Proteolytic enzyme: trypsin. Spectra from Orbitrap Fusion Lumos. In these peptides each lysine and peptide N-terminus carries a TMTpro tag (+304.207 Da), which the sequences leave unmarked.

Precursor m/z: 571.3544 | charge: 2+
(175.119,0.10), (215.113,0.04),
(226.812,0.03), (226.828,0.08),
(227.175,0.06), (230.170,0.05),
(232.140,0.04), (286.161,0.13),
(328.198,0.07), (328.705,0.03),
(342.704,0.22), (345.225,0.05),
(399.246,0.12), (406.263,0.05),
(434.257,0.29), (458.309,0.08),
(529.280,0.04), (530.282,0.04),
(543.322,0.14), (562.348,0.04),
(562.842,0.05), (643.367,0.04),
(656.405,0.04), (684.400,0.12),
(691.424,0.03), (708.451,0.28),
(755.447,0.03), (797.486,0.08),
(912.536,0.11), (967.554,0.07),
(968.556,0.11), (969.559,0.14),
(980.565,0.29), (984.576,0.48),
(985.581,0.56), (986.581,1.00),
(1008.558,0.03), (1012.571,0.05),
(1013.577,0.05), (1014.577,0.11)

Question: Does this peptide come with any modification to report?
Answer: The answer is no.

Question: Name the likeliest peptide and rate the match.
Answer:
#1 EHILLGR, probability 98%

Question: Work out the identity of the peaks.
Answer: 175.12 is y1, 232.14 is y2, 345.23 is y3, 458.31 is y4, 708.45 is y6, 434.26 is b1, 684.40 is b3, 797.49 is b4, 399.25 is b4++, 215.11 is y2-NH3, 328.20 is y3-NH3, 691.42 is y6-NH3, 406.26 is a1, 543.32 is a2, 656.41 is a3, 562.35 is precursor-H2O++, 562.84 is precursor-NH3++

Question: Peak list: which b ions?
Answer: b1, b3 and b4.